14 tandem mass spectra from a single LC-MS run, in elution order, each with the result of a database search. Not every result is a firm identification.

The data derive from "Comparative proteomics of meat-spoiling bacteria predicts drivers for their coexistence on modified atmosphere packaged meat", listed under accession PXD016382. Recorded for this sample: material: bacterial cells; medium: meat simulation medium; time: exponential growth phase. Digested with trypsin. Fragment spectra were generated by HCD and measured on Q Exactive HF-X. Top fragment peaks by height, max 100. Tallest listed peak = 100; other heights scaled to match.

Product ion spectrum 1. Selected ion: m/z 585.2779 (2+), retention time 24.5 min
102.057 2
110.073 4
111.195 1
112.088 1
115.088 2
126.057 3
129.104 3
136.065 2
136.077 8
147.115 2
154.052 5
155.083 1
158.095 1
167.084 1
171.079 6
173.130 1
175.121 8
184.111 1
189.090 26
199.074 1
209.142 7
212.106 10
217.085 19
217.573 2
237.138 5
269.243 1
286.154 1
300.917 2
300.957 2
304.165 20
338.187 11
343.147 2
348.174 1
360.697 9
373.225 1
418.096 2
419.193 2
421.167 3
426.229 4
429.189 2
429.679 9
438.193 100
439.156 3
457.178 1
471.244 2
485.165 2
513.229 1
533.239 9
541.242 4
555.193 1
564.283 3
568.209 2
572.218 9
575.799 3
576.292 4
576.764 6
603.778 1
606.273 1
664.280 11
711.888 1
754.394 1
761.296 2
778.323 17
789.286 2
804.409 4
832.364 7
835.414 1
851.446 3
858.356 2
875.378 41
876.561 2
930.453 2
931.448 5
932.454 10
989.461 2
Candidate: YGNDRPEYR, probability 70%
Fragment matches:
| m/z | ion |
|---|---|
| 102.06 | imm E |
| 112.09 | imm R-NH3 |
| 136.08 | imm Y |
| 158.10 | y1-NH3 |
| 175.12 | y1 |
| 338.19 | y2 |
| 360.70 | y5++ |
| 564.28 | y4 |
| 576.76 | precursor-NH3++ |
| 606.27 | b5 |
| 832.36 | b7 |
| 835.41 | y6 |
| 931.45 | y7-H2O |
| 989.46 | y8-NH3 |

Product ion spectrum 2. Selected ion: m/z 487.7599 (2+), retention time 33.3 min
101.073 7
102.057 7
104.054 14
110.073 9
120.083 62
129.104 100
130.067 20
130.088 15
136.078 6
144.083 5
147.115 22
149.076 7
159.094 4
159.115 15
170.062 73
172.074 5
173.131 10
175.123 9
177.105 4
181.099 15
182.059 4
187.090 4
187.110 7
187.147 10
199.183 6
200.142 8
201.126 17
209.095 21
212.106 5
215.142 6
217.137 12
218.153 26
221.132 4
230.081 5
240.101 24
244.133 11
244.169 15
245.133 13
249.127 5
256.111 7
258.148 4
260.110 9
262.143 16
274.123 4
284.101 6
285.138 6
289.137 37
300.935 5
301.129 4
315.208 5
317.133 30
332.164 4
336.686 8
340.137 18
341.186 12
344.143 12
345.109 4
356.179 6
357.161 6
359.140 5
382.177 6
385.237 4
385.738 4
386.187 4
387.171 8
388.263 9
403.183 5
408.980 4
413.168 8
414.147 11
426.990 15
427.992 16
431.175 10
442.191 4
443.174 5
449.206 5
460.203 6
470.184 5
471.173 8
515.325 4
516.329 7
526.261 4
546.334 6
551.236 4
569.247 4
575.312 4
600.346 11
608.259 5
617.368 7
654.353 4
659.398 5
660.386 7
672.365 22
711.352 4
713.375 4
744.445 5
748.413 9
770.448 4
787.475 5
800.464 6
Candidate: not identified

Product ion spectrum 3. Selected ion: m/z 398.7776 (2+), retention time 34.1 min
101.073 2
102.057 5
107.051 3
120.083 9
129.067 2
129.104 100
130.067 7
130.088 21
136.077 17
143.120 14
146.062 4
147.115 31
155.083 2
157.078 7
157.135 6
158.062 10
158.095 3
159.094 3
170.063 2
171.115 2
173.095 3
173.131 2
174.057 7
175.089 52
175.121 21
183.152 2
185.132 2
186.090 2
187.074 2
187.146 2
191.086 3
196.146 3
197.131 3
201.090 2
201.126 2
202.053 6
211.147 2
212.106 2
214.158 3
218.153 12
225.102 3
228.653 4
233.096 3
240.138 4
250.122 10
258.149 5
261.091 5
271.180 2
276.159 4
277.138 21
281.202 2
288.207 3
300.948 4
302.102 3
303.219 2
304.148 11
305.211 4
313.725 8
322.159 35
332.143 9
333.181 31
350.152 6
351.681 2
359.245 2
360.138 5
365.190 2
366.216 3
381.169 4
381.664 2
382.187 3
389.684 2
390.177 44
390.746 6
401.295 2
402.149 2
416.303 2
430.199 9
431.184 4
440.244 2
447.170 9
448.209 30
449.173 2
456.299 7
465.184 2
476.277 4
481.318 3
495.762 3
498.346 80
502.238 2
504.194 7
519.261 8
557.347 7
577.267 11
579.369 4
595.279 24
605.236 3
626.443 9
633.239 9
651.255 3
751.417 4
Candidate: GLKPILR, probability 85%
Formula: C37H69N11O8
Intensity explained: 17%
Bonds covered: 5 of 6
Stretches of unproven order: G1-L2
Fragment matches:
| m/z | ion |
|---|---|
| 143.12 | a2 |
| 158.10 | y1-NH3 |
| 171.12 | b2 |
| 175.12 | y1 |
| 271.18 | y2-NH3 |
| 281.20 | b3-H2O |
| 288.21 | y2 |
| 305.21 | y5-NH3++ |
| 313.73 | y5++ |
| 401.30 | y3 |
| 481.32 | y4-NH3 |
| 498.35 | y4 |
| 626.44 | y5 |

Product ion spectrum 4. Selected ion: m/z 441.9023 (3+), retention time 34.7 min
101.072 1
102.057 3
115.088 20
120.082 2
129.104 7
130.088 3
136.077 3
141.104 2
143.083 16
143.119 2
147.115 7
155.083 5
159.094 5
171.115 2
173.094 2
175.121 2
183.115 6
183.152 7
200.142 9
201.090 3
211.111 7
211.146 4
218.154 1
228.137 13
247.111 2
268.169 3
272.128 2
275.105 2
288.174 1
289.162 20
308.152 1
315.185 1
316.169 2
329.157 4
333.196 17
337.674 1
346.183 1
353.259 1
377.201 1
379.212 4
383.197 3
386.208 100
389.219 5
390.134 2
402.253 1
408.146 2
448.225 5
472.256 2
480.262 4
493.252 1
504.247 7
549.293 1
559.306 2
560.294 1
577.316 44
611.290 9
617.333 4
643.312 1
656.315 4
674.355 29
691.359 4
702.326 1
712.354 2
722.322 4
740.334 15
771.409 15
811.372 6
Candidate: unidentified

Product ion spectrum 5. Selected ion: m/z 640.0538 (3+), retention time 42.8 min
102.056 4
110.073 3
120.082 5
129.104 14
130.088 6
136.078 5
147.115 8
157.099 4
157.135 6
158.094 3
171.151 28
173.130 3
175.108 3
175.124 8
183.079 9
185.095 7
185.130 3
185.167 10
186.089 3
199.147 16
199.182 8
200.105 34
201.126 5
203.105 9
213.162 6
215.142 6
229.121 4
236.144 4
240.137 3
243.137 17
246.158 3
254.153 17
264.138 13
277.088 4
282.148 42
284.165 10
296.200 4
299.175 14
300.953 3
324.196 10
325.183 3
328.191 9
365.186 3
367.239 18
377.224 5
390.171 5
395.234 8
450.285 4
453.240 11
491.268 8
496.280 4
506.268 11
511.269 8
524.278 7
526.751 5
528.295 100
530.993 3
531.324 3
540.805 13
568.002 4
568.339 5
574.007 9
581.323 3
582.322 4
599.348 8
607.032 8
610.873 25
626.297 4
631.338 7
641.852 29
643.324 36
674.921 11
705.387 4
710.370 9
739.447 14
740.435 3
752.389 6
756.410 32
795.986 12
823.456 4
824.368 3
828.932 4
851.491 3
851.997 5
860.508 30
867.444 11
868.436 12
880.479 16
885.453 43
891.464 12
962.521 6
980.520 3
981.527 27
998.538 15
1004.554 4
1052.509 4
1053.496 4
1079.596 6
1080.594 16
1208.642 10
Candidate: VVELEKPQAIVIPGNRR, probability 90%
Formula: C85H148N26O24
Intensity explained: 20%
Bonds covered: 8 of 16
Stretches of unproven order: P7-I12, P13-R16
Fragment matches:
| m/z | ion |
|---|---|
| 102.06 | imm E |
| 158.09 | y1-NH3 |
| 171.15 | a2 |
| 175.12 | y1 |
| 199.15 | b2 |
| 243.14 | y4-NH3++ |
| 328.19 | b3 |
| 530.99 | y14+++ |
| 531.32 | y14+++ isotope |
| 574.01 | y15+++ |
| 582.32 | y5-NH3 |
| 599.35 | y5 |
| 607.03 | y16+++ |
| 610.87 | y11++ |
| 674.92 | y12++ |
| 739.45 | y13++ |
| 795.99 | y14++ |
| 852.00 | y15-NH3++ |
| 860.51 | y15++ |

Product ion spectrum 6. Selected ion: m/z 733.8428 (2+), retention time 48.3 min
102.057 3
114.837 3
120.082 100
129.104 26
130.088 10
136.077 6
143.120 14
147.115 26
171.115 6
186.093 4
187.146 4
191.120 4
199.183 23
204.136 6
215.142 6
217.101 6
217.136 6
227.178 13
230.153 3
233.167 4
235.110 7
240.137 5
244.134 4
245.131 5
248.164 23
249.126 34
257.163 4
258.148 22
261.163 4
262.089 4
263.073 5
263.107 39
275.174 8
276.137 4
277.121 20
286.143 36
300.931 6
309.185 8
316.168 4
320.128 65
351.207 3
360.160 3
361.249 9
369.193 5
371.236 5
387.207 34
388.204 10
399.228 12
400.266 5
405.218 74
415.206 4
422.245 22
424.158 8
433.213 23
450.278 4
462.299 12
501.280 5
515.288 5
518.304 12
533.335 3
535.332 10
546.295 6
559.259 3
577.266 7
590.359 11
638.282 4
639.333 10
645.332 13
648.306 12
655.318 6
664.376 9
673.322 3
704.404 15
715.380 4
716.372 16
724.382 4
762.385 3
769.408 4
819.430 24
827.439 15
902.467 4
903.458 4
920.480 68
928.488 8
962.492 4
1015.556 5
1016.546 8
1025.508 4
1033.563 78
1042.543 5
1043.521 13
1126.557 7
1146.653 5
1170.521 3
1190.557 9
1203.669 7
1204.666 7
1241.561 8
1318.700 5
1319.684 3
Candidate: not identified

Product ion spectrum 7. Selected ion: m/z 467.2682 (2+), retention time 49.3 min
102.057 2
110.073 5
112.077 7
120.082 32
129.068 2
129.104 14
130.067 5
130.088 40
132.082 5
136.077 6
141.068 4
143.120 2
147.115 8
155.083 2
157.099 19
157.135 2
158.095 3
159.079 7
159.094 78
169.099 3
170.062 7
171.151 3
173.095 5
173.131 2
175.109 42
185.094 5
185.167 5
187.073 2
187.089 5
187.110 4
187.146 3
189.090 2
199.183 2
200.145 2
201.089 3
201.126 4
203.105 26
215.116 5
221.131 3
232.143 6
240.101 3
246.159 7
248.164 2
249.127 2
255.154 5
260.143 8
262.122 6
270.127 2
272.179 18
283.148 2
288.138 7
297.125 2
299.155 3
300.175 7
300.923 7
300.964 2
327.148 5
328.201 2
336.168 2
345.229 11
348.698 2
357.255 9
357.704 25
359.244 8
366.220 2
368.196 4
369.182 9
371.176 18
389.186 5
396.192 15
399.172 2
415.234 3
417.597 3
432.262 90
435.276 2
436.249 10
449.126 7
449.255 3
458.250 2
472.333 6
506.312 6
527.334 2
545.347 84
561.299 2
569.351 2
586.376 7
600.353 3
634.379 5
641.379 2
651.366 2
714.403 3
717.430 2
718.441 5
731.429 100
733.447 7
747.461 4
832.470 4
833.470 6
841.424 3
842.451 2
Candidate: TTWLSIGR, probability 90%
Formula: C42H68N12O12
Intensity explained: 59%
Bonds covered: 6 of 7
Stretches of unproven order: G7-R8
Fragment matches:
| m/z | ion |
|---|---|
| 158.10 | y1-NH3 |
| 159.09 | imm W |
| 173.13 | int(LS-CO) |
| 175.11 | a2 |
| 185.09 | b2-H2O |
| 201.13 | int(LS) |
| 203.11 | b2 |
| 215.12 | y2-NH3 |
| 232.14 | y2 |
| 260.14 | int(TW-CO) |
| 270.13 | int(TW-H2O) |
| 272.18 | int(WL-CO) |
| 288.14 | int(TW) |
| 300.18 | int(WL) |
| 328.20 | y3-NH3 |
| 345.23 | y3 |
| 357.70 | y6-NH3++ |
| 366.22 | y6++ |
| 371.18 | b3-H2O |
| 389.19 | b3 |
| 415.23 | y4-NH3 |
| 432.26 | y4 |
| 527.33 | y5-H2O |
| 545.35 | y5 |
| 714.40 | y6-NH3 |
| 731.43 | y6 |
| 832.47 | y7 |

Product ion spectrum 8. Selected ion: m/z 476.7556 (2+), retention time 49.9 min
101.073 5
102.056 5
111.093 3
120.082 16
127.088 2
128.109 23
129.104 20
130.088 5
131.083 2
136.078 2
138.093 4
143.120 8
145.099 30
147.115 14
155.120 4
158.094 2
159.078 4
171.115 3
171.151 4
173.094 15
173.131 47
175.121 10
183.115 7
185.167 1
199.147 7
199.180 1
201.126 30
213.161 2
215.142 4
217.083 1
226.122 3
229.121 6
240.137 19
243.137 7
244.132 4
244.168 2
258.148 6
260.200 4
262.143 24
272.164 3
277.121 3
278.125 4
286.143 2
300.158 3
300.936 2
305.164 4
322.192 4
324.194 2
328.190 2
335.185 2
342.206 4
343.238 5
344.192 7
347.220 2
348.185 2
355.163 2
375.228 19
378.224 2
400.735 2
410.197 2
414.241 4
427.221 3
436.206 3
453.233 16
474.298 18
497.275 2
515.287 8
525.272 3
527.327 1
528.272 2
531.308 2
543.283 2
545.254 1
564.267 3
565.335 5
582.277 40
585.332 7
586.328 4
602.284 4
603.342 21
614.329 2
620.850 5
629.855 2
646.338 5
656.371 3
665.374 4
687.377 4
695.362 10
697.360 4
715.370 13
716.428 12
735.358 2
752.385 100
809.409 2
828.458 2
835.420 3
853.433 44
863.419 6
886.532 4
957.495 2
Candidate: VTAEYIEK, probability 40%
Fragment matches:
| m/z | ion |
|---|---|
| 102.06 | imm E |
| 129.10 | y1-H2O |
| 130.09 | y1-NH3 |
| 136.08 | imm Y |
| 147.12 | y1 |
| 173.13 | a2 |
| 183.12 | b2-H2O |
| 201.13 | b2 |
| 244.17 | a3 |
| 258.15 | y2-H2O |
| 272.16 | b3 |
| 427.22 | y7++ |
| 564.27 | b5 |
| 735.36 | y6-NH3 |
| 752.39 | y6 |
| 835.42 | y7-H2O |
| 853.43 | y7 |
Likely co-fragmented peptide: TAEKDGLLEVLDK [z=3] - b2 173.09, y2 262.14, y3 375.23, y4 474.30, b6 602.28, y5 603.34, b7 715.37, y8 886.53, b9 957.50

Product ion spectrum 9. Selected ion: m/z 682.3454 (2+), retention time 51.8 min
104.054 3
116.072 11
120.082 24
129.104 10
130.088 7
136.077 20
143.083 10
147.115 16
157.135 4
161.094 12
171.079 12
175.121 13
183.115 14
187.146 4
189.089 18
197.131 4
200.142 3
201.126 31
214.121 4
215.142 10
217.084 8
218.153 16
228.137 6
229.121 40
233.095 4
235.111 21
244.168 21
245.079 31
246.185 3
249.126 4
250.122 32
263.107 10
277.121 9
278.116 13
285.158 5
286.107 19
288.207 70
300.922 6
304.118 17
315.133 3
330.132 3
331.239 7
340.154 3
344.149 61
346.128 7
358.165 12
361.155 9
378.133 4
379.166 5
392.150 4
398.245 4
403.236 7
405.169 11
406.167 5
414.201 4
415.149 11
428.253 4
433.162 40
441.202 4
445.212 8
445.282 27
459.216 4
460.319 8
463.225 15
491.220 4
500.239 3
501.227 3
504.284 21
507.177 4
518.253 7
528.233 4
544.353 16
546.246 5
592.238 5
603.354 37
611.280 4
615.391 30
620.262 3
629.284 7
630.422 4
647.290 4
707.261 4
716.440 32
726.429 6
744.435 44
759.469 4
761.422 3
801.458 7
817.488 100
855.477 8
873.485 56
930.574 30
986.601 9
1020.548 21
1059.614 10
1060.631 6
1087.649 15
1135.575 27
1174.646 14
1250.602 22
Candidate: LDDFEEAVNLAK, probability 90%
Formula: C60H94N14O22
Intensity explained: 37%
Bonds covered: 11 of 11
Protein's organism: Leuconostoc gelidum
Stretches of unproven order: none
Fragment matches:
| m/z | ion |
|---|---|
| 120.08 | imm F |
| 129.10 | y1-H2O |
| 130.09 | y1-NH3 |
| 147.12 | y1 |
| 200.14 | y2-H2O |
| 201.13 | a2 |
| 218.15 | y2 |
| 229.12 | b2 |
| 285.16 | int(AVN) |
| 330.13 | int(EEA) |
| 331.24 | y3 |
| 344.15 | b3 |
| 378.13 | int(DDF) |
| 392.15 | int(DFE) |
| 398.25 | int(AVNL) |
| 406.17 | int(FEE) |
| 414.20 | int(EAVN) |
| 428.25 | y4-NH3 |
| 445.28 | y4 |
| 463.23 | a4 |
| 491.22 | b4 |
| 507.18 | int(DDFE) |
| 544.35 | y5 |
| 615.39 | y6 |
| 620.26 | b5 |
| 726.43 | y7-H2O |
| 744.44 | y7 |
| 873.49 | y8 |
| 1020.55 | y9 |
| 1135.58 | y10 |
| 1250.60 | y11 |
Likely co-fragmented peptide: STDEITLVTDIR [z=2] - y1 175.12, b2 189.09, y2 288.21, b3 304.12, y3 403.24, b4 433.16, y4 504.28, b5 546.25, y5 603.35, y6 716.44, y7 817.49, y8 930.57, y9 1059.61, y10 1174.65

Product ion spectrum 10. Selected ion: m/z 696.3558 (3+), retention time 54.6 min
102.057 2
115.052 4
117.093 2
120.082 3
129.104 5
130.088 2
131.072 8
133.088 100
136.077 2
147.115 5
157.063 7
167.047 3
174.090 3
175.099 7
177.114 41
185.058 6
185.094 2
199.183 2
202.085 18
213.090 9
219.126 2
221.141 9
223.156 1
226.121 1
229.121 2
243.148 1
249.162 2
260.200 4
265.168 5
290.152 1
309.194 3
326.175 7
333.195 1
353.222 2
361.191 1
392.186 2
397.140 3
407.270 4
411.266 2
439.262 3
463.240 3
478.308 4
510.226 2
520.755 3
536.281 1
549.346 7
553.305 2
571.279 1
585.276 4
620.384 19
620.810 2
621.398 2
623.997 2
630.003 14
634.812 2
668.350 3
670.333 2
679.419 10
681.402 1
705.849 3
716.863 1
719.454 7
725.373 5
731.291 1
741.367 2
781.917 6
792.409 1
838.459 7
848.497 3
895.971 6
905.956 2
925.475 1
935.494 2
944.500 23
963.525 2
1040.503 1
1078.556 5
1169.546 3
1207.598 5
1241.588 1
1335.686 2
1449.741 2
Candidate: no peptide assigned

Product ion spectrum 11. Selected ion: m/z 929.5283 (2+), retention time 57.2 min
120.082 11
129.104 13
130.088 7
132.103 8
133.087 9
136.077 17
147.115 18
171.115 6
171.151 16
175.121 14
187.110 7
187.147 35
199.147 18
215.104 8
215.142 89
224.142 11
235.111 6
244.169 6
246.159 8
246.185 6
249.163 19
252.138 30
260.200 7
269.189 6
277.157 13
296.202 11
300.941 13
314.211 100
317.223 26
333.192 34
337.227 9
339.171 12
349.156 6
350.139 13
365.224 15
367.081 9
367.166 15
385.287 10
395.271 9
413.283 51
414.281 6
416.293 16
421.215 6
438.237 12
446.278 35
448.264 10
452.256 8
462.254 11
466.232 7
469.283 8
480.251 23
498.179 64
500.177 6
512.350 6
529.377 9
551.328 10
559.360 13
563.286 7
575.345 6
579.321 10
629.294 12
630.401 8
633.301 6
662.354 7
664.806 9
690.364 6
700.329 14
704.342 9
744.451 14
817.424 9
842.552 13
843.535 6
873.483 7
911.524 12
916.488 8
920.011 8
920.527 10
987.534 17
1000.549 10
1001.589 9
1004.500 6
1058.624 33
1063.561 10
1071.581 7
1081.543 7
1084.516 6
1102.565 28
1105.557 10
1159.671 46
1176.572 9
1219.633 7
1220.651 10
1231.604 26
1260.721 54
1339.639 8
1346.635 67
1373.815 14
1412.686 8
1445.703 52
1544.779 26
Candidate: none found

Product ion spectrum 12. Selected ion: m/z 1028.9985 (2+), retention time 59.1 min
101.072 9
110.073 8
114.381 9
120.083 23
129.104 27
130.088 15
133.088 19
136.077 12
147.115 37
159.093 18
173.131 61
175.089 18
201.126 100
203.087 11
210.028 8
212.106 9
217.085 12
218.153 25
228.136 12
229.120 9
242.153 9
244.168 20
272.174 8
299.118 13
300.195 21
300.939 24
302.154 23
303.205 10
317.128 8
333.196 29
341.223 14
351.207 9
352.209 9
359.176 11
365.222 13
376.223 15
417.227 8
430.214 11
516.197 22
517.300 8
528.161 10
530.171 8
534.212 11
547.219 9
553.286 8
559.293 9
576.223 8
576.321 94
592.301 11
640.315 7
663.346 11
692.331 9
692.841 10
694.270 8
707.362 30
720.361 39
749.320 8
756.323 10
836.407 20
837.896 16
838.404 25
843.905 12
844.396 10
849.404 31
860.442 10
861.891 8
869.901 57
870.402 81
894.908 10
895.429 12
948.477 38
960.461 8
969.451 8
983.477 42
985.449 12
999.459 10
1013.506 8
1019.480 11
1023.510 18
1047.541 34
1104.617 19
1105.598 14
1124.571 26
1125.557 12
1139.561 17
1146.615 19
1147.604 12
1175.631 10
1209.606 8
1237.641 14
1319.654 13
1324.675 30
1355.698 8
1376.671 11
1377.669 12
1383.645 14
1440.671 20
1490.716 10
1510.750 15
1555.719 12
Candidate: MAENTWSLTYDDIVDGVK, probability 90%
Formula: C90H137N21O32S
Intensity explained: 14%
Bonds covered: 9 of 17
Stretches of unproven order: M1-A2, E3-T5, L8-T9, D11-I13, V14-D15, G16-V17
Fragment matches:
| m/z | ion |
|---|---|
| 129.10 | y1-H2O |
| 130.09 | y1-NH3 |
| 136.08 | imm Y |
| 147.12 | y1 |
| 159.09 | imm W |
| 175.09 | a2 |
| 203.09 | b2 |
| 303.21 | y3 |
| 517.30 | y5 |
| 547.22 | b5 |
| 860.44 | y8 |
| 1023.51 | y9 |
| 1237.64 | y11 |
| 1324.68 | y12 |
| 1510.75 | y13 |

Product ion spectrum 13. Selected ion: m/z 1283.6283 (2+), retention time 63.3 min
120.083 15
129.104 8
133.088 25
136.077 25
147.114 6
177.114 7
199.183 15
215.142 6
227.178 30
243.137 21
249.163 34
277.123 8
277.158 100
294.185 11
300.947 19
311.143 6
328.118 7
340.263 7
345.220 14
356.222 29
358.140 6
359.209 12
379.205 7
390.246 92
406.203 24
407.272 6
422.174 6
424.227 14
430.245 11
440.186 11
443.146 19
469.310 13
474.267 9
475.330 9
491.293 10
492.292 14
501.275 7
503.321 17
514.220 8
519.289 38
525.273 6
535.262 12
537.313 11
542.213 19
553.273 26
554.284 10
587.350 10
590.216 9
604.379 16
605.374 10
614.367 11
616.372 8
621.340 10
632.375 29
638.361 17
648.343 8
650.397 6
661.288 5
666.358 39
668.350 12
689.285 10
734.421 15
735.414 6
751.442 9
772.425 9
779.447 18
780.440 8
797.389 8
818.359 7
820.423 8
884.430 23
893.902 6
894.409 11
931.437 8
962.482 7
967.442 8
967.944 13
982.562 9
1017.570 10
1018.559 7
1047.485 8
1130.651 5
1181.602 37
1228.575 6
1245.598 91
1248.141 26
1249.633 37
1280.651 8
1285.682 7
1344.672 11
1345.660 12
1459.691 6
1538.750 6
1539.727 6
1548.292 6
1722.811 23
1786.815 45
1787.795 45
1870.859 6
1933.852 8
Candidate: YLLLEFPDDDVPTYSENM[Oxidation]IFK picked at isotope +1, probability 90%
Formula: C119H173N23O38S
Intensity explained: 51%
Bonds covered: 15 of 20
Stretches of unproven order: Y1-L2, P7-D9, P12-T13, N17-M18
Fragment matches:
| m/z | ion |
|---|---|
| 120.08 | imm F |
| 129.10 | y1-H2O |
| 136.08 | imm Y |
| 147.11 | y1 |
| 249.16 | a2 |
| 277.16 | b2 |
| 294.19 | y2 |
| 328.12 | int(PDD) |
| 340.26 | int(LLL) |
| 356.22 | int(LLE) |
| 390.25 | b3 |
| 407.27 | y3 |
| 443.15 | int(PDDD) |
| 469.31 | int(LLLE) |
| 475.33 | a4 |
| 503.32 | b4 |
| 542.21 | int(PDDDV) |
| 604.38 | a5 |
| 614.37 | b5-H2O |
| 632.38 | b5 |
| 668.35 | y5 |
| 751.44 | a6 |
| 779.45 | b6 |
| 797.39 | y6 |
| 884.43 | y7 |
| 893.90 | y15++ |
| 894.41 | y15++ isotope |
| 967.44 | y16++ |
| 967.94 | y16++ isotope |
| 1047.49 | y8 |
| 1181.60 | y10-CH4SO |
| 1228.58 | y10-NH3 |
| 1245.60 | y10 |
| 1344.67 | y11 |
| 1459.69 | y12 |
| 1722.81 | y15-CH4SO |
| 1786.82 | y15 |
| 1933.85 | y16 |

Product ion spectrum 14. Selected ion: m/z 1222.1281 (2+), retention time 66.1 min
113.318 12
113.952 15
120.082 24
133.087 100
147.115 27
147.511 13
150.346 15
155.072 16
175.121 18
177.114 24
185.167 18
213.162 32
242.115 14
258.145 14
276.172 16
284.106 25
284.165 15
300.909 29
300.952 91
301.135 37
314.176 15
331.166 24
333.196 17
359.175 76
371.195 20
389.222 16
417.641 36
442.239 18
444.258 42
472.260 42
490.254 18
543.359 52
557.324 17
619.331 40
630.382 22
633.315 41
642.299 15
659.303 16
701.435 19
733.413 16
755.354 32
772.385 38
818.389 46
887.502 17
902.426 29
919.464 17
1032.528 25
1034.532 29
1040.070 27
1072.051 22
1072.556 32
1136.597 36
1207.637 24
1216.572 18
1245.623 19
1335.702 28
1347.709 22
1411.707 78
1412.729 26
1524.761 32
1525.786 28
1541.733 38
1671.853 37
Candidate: WNPFNIFIGM[Oxidation]ASYGQASPSVIK, probability 90%
Formula: C114H167N27O31S
Intensity explained: 46%
Bonds covered: 11 of 21
Protein's organism: Leuconostoc gelidum
Stretches of unproven order: W1-N2, P3-N5, G9-M10, S12-Q15, P18-I21
Fragment matches:
| m/z | ion |
|---|---|
| 120.08 | imm F |
| 147.12 | y1 |
| 284.11 | b2-NH3 |
| 284.17 | int(PSV) |
| 301.14 | b2 |
| 359.18 | int(NPF) |
| 371.20 | int(SPSV) |
| 472.26 | int(PFNI) |
| 543.36 | y5 |
| 619.33 | int(PFNIF) |
| 630.38 | y6 |
| 659.30 | b5 |
| 701.44 | y7 |
| 755.35 | b6-NH3 |
| 772.39 | b6 |
| 902.43 | b7-NH3 |
| 919.46 | b7 |
| 1032.53 | b8 |
| 1072.05 | y20++ |
| 1072.56 | y20++ isotope |
| 1136.60 | y11 |
| 1207.64 | y12 |
| 1347.71 | y14-CH4SO |
| 1411.71 | y14 |
| 1524.76 | y15 |
| 1671.85 | y16 |